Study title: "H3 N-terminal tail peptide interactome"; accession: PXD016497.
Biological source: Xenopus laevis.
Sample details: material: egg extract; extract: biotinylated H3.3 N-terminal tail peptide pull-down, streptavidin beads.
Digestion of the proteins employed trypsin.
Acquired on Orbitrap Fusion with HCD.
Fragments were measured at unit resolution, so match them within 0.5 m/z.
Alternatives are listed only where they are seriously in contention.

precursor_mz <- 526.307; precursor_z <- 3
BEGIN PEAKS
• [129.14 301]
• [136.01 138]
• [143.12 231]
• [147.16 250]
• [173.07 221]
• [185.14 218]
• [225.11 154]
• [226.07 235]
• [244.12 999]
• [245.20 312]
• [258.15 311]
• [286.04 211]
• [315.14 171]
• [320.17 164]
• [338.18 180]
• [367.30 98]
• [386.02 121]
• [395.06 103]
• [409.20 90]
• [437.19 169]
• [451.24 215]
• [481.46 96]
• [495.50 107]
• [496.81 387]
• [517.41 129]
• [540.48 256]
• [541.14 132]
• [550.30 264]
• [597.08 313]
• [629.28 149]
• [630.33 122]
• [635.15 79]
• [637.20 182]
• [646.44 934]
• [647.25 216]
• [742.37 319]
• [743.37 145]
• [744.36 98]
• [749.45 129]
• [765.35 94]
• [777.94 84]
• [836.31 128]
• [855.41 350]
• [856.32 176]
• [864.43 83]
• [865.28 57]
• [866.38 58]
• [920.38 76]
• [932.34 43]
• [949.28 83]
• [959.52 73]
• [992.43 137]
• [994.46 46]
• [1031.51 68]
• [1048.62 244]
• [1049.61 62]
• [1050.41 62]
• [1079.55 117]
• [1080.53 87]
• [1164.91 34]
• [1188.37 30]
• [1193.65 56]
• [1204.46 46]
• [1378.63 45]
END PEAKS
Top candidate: DGIVLSHLINSLAPK, probability 99%
Cleavages seen: 11 of 14; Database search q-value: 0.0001; Neutral mass: 1575.899 Da; Residues the ladder does not order: D1-G2, N10-L12
Annotated peaks: y1 (147.16); y2 (244.12); y3 (315.14); y6 (629.28); y7 (742.37); y8 (855.41); y9 (992.43); y9²⁺ (496.81); y10 (1079.55); y10²⁺ (540.48); y11²⁺ (597.08); y12²⁺ (646.44); b2 (173.07); b3 (286.04); y1-H2O (129.14); y2-H2O (226.07); b8-H2O²⁺ (409.20); a3 or y5²⁺ (258.15); y7 13C (743.37); y8 13C (856.32); y10 13C (1080.53)